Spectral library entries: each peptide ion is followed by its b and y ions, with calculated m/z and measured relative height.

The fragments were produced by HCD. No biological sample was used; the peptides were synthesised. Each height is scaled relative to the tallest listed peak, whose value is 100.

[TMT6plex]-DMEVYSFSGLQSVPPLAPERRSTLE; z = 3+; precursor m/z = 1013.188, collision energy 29
pic 345.1971 intensité 35 (b1)
pic 381.2169 intensité 56 (y6++)
pic 476.2376 intensité 9 (b2)
pic 494.2645 intensité 7 (y8++)
pic 529.7831 intensité 7 (y9++)
pic 605.2802 intensité 29 (b3)
pic 683.3779 intensité 100 (y12++)
pic 704.3486 intensité 28 (b4)
pic 732.9121 intensité 7 (y13++)
pic 761.4265 intensité 12 (y6)
pic 840.4574 intensité 5 (y15++)
pic 867.4120 intensité 25 (b5)
pic 925.5101 intensité 7 (y17++)
pic 954.4440 intensité 20 (b6)
pic 969.0262 intensité 11 (y18++)
pic 987.5218 intensité 7 (y8)
pic 1086.0764 intensité 13 (y20++)
pic 1101.5125 intensité 11 (b7)
pic 1167.6080 intensité 15 (y21++)
pic 1188.5444 intensité 11 (b8)
pic 1217.1422 intensité 20 (y22++)
pic 1245.5659 intensité 15 (b9)
pic 1281.6636 intensité 12 (y23++)
pic 1347.1838 intensité 16 (y24++)
pic 1358.6500 intensité 12 (b10)
pic 1365.7485 intensité 31 (y12)
pic 1672.8090 intensité 7 (b13)

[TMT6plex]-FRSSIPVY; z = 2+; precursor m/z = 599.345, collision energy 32
pic 182.0812 intensité 11 (y1)
pic 281.1496 intensité 5 (y2)
pic 354.2055 intensité 14 (b4++)
pic 377.2386 intensité 2 (b1)
pic 378.2024 intensité 29 (y3)
pic 410.7476 intensité 20 (b5++)
pic 459.2740 intensité 100 (b6++)
pic 508.8082 intensité 80 (b7++)
pic 533.3397 intensité 2 (b2)
pic 620.3718 intensité 1 (b3)
pic 707.4038 intensité 12 (b4)
pic 820.4879 intensité 56 (b5)
pic 917.5406 intensité 2 (b6)
pic 1016.6090 intensité 16 (b7)

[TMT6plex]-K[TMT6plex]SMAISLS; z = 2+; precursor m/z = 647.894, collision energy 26
pic 219.1339 intensité 5 (y2)
pic 306.1660 intensité 3 (y3)
pic 438.7725 intensité 24 (b4++)
pic 495.3145 intensité 60 (b5++)
pic 538.8306 intensité 100 (b6++)
pic 587.4281 intensité 3 (b1)
pic 595.3726 intensité 96 (b7++)
pic 805.5006 intensité 2 (b3)
pic 876.5377 intensité 4 (b4)
pic 989.6218 intensité 6 (b5)
pic 1076.6538 intensité 4 (b6)

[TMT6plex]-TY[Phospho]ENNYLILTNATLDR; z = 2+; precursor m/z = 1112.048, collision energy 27
pic 175.1190 intensité 100 (y1)
pic 290.1459 intensité 9 (y2)
pic 331.2179 intensité 16 (b1)
pic 403.2299 intensité 8 (y3)
pic 504.2776 intensité 13 (y4)
pic 575.3148 intensité 13 (y5)
pic 689.3577 intensité 20 (y6)
pic 703.2902 intensité 17 (b3)
pic 790.4053 intensité 41 (y7)
pic 817.3331 intensité 22 (b4)
pic 903.4894 intensité 68 (y8)
pic 931.3760 intensité 18 (b5)
pic 1016.5735 intensité 23 (y9)
pic 1129.6576 intensité 18 (y10)
pic 1207.5234 intensité 35 (b7)
pic 1292.7208 intensité 11 (y11)
pic 1320.6074 intensité 46 (b8)
pic 1406.7638 intensité 11 (y12)
pic 1433.6915 intensité 21 (b9)
pic 1520.8068 intensité 10 (y13)
pic 1649.8494 intensité 10 (y14)

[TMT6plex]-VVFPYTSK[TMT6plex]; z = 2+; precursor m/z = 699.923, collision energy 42
pic 329.2386 intensité 100 (b1)
pic 376.2757 intensité 35 (y1)
pic 428.3070 intensité 70 (b2)
pic 463.3078 intensité 21 (y2)
pic 564.3555 intensité 21 (y3)
pic 575.3754 intensité 23 (b3)
pic 727.4188 intensité 7 (y4)
pic 824.4716 intensité 35 (y5)
pic 835.4915 intensité 2 (b5)
pic 971.5400 intensité 8 (y6)
pic 1070.6084 intensité 2 (y7)

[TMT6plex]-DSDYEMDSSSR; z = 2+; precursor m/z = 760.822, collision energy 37
pic 175.1190 intensité 48 (y1)
pic 262.1510 intensité 6 (y2)
pic 345.1971 intensité 27 (b1)
pic 349.1830 intensité 8 (y3)
pic 432.2292 intensité 5 (b2)
pic 436.2150 intensité 100 (y4)
pic 547.2561 intensité 68 (b3)
pic 551.2420 intensité 11 (y5)
pic 682.2825 intensité 17 (y6)
pic 710.3195 intensité 25 (b4)
pic 839.3621 intensité 51 (b5)
pic 970.4025 intensité 14 (b6)
pic 974.3884 intensité 44 (y8)
pic 1085.4294 intensité 56 (b7)
pic 1089.4153 intensité 5 (y9)
pic 1172.4615 intensité 5 (b8)
pic 1176.4474 intensité 29 (y10)
pic 1259.4935 intensité 3 (b9)
pic 1346.5255 intensité 11 (b10)

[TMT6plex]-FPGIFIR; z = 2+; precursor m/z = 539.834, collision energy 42
pic 175.1190 intensité 100 (y1)
pic 288.2030 intensité 8 (y2)
pic 351.7185 intensité 3 (y6++)
pic 377.2386 intensité 72 (b1)
pic 435.2714 intensité 7 (y3)
pic 474.2914 intensité 2 (b2)
pic 531.3129 intensité 47 (b3)
pic 548.3555 intensité 3 (y4)
pic 605.3770 intensité 9 (y5)
pic 644.3969 intensité 58 (b4)
pic 702.4297 intensité 62 (y6)
pic 791.4653 intensité 22 (b5)

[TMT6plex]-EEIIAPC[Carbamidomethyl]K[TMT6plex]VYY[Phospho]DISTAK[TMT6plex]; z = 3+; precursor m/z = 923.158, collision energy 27
pic 359.2128 intensité 14 (b1)
pic 376.2757 intensité 49 (y1)
pic 447.3128 intensité 18 (y2)
pic 488.2554 intensité 21 (b2)
pic 548.3605 intensité 11 (y3)
pic 601.3395 intensité 28 (b3)
pic 635.3926 intensité 27 (y4)
pic 700.4046 intensité 46 (b8++)
pic 714.4235 intensité 40 (b4)
pic 748.4766 intensité 54 (y5)
pic 749.9388 intensité 86 (b9++)
pic 785.4606 intensité 42 (b5)
pic 831.4705 intensité 20 (b10++)
pic 863.5035 intensité 10 (y6)
pic 943.4804 intensité 8 (y11++)
pic 952.9853 intensité 25 (b11++)
pic 992.0068 intensité 76 (y12++)
pic 1010.4988 intensité 100 (b12++)
pic 1027.5254 intensité 47 (y13++)
pic 1067.0408 intensité 29 (b13++)
pic 1084.0674 intensité 24 (y14++)
pic 1106.5332 intensité 11 (y7)
pic 1140.6094 intensité 19 (y15++)
pic 1196.5992 intensité 10 (b16++)
pic 1269.5966 intensité 40 (y8)
pic 1368.6649 intensité 14 (y9)

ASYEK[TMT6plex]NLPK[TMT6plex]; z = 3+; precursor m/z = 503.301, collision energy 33
pic 159.0764 intensité 2 (b2)
pic 237.1679 intensité 7 (y2++)
pic 376.2757 intensité 11 (y1)
pic 404.7238 intensité 2 (b5++)
pic 461.7452 intensité 5 (b6++)
pic 473.3285 intensité 100 (y2)
pic 518.2872 intensité 10 (b7++)
pic 529.3604 intensité 7 (y5++)
pic 586.4125 intensité 4 (y3)
pic 593.8817 intensité 5 (y6++)
pic 675.4133 intensité 2 (y7++)
pic 700.4555 intensité 5 (y4)
pic 808.4402 intensité 4 (b5)
pic 922.4832 intensité 4 (b6)